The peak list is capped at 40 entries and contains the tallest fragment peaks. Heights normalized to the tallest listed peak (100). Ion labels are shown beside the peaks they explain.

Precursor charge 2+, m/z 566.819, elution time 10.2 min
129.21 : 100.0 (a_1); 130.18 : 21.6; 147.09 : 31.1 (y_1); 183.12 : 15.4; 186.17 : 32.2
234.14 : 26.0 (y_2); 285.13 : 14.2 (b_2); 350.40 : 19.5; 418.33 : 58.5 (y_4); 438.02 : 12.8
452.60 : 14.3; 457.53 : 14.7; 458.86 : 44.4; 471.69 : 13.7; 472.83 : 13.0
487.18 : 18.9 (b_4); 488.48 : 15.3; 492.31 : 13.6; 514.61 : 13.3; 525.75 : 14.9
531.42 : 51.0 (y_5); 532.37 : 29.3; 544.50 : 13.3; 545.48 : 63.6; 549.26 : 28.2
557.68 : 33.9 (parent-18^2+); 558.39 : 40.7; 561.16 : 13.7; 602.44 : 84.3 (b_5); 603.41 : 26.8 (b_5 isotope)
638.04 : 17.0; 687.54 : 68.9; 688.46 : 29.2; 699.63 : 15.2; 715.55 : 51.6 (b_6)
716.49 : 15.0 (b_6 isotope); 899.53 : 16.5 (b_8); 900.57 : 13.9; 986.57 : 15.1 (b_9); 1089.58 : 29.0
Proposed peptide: RKTTDIPSSK [99%]
Chemical formula: C47H85N15O17; Explained intensity: 47%; Protein's organism: Exaiptasia diaphana; Neutral mass: 1131.623 Da; Stretches of unproven order: R1-K2, P7-S8

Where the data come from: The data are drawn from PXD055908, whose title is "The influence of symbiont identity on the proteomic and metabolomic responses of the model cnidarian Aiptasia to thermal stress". The sample was sourced from Exaiptasia diaphana. Recorded for this sample: material: host tissue fraction (symbionts removed). Cleaved with trypsin. MS/MS on Orbitrap Fusion Lumos, fragmentation by HCD. Low-resolution MS/MS; allow 0.5 m/z on fragment masses.